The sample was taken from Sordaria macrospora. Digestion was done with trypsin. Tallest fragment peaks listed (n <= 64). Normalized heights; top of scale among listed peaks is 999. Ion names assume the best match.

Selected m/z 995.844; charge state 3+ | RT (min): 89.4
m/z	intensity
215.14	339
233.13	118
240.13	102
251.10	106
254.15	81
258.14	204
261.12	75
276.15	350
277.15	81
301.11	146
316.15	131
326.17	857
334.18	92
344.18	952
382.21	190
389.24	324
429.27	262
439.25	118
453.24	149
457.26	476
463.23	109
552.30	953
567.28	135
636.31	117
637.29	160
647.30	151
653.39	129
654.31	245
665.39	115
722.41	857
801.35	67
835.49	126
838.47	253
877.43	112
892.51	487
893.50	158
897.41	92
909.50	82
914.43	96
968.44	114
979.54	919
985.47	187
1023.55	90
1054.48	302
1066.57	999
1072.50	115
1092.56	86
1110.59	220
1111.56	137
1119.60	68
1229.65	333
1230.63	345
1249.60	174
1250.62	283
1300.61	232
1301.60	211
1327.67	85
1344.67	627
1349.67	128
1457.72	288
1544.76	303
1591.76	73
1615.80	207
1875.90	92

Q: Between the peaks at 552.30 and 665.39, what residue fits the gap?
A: The residue matching the gap of 113.09 is leucine or isoleucine (L/I), residue mass 113.08.

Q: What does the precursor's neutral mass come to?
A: A neutral mass of 2984.510 Da follows from (m/z − 1.00728) × 3.

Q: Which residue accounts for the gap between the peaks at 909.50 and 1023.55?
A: The match is asparagine (N): gap 114.05, residue mass 114.04.

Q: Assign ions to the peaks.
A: b2 at 215.14; int(PY-CO) at 233.13; int(YS) at 251.10; int(PVG) at 254.15; y2-H2O at 258.14; int(PY) at 261.12; y2 at 276.15; int(IY) at 277.15; int(SLD) at 316.15; b3-H2O at 326.17; int(GIY) at 334.18; b3 at 344.18; int(PVGQ) at 382.21; y3 at 389.24; a4 at 429.27; b4-H2O at 439.25; int(PVGQA) at 453.24; b4 at 457.26; y4 at 552.30; int(PYASLD) at 647.30; b6 at 653.39; y5 at 665.39; y6 at 722.41; y7 at 835.49; b8 at 838.47; y8 at 892.51; b9 at 909.50; y9 at 979.54; b10 at 1023.55; y10 at 1066.57; b11-H2O at 1092.56; b11 at 1110.59; y11 at 1229.65; y12 at 1344.67; y14 at 1544.76; y15 at 1615.80

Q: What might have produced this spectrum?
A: LTEIPVGQANSPYASLDYSSGLGIYLEK, probability 99%

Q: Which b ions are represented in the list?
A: b2, b3, b4, b6, b8, b9, b10 and b11.

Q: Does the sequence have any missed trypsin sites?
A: Zero missed sites.

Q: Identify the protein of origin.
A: Uncharacterized protein (SMACR_03336, A0A8S8ZG01), residues 325 to 352.